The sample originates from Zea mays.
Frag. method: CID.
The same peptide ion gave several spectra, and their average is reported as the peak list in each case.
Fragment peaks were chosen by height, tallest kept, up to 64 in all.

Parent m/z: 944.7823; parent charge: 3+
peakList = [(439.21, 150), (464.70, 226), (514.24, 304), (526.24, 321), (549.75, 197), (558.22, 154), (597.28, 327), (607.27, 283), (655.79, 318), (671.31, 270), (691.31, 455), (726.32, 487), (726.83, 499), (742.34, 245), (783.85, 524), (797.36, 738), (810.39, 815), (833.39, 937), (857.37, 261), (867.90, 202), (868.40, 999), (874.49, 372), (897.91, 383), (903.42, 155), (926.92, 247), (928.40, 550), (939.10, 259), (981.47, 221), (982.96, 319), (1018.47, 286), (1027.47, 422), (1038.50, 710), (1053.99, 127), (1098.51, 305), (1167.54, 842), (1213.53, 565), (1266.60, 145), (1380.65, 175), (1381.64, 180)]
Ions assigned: y3 +EYK = 439.21, y4 +S = 526.24, y5 +A = 597.28, y6 +E = 726.32, y7 +A = 797.36, y8 +A = 868.40, y9 +L = 981.47, y10 +G = 1038.50, y11 +E = 1167.54, y12 +V = 1266.60, y13 +N = 1380.65, y16++ +PAA = 810.39, y17++ +D = 867.90, y18++ +A = 903.42, b5 = 558.22, b6 +L = 671.31, b7 +A = 742.34, b8 +D = 857.37, b9 +A = 928.40, b9++ = 464.70, b10 +V = 1027.47, b10++ = 514.24, b11 +A = 1098.51, b11++ = 549.75, b12 +D = 1213.53, b12++ = 607.27, b13++ +P = 655.79, b14++ +A = 691.31, b15++ +A = 726.83, b16++ +N = 783.85, b17++ +V = 833.39, b18++ +E = 897.91, b20++ +GL = 982.96, b21++ +A = 1018.47, b22++ +A = 1053.99, prec-NH3+++ = 939.10, y13 isotope = 1381.64
Peptide matches:
- AHYDALADAVADPAANVEGLAAEASEYK (firm, 99%)
Share of listed intensity explained: 96%